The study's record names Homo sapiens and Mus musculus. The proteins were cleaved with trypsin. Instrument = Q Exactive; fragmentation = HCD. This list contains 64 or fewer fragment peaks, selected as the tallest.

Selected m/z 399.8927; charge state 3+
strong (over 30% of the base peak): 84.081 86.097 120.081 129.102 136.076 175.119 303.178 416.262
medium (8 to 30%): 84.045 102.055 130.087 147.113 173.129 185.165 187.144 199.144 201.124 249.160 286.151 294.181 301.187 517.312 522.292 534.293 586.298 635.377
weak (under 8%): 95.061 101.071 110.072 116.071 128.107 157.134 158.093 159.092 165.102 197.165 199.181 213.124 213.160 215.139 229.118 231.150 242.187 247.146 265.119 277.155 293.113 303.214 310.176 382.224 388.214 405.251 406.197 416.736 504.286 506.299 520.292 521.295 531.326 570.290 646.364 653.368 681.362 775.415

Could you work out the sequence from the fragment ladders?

The precursor ion (m/z 399.8927, charge 3+) has a neutral mass of 1196.656 Da.

y series | from C-terminus | start H2O + H+ (19.018):
y1 175.119: +156.101 = R
y2 303.178: +128.059 = Q
y3 416.262: +113.084 = L/I
y4 517.312: +101.050 = T
Beyond the last y ion, up to the whole peptide (MH+): 680.35 = unidentified residues

b series | from N-terminus | start H+ (1.007):
b2 242.187: +241.180 = tentatively K + L/I, order unknown
b3 405.251: +163.064 = Y
b4 534.293: +129.042 = E
b5 681.362: +147.069 = F

That gives [gap 241.180]YEFTLQR; these steps do not settle the rest. L is written for L/I.

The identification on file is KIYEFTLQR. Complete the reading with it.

241.180 Da is KI, whose residues add up to 241.179.
Calculated mass 1196.655 Da; observed 1196.656 Da.

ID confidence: very strong
Assignments: 84.045 -> Imm-E-H2O, 84.081 -> Imm-K-NH3, 86.097 -> Imm-L/I, 101.071 -> Imm-Q, 102.055 -> Imm-E, 120.081 -> Imm-F, 136.076 -> Imm-Y, 158.093 -> y1-NH3, 175.119 -> y1, 187.144 -> internal-TL-CO, 215.139 -> internal-TL, 242.187 -> b2, 249.160 -> internal-IY-CO, 265.119 -> internal-YE-CO, 277.155 -> internal-IY, 286.151 -> y2-NH3, 293.113 -> internal-YE, 303.178 -> y2, 405.251 -> b3, 406.197 -> internal-IYE, 416.262 -> y3, 506.299 -> a4, 517.312 -> y4, 534.293 -> b4, 646.364 -> y5-H2O, 653.368 -> a5, 681.362 -> b5, 775.415 -> y6-H2O